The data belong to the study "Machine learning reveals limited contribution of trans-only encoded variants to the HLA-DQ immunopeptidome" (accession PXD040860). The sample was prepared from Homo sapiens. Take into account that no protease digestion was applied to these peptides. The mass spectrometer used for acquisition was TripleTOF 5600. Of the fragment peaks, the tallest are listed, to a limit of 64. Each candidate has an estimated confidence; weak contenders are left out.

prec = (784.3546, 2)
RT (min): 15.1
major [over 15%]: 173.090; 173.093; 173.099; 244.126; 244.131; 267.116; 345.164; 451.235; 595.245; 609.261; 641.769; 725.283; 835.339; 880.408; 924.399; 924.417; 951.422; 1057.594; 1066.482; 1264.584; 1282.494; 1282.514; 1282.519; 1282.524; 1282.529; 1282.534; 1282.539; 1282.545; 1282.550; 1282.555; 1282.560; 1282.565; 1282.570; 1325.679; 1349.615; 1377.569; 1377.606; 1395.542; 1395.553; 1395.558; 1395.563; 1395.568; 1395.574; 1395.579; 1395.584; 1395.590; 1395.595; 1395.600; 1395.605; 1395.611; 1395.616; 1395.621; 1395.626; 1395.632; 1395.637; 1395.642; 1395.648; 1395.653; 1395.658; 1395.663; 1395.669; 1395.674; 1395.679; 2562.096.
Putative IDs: {"GEGDIHENVDTDLPG": "90%"}
Monoisotopic mass: 1566.6798 Da; Matched intensity: 16%; Bond coverage: 4 of 14; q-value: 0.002
Ions assigned:
173.09  y2
609.26  b6
951.42  b9
1282.52  b12
641.77  b12^2+
1395.60  b13
835.34  b8-17
1377.61  b13-18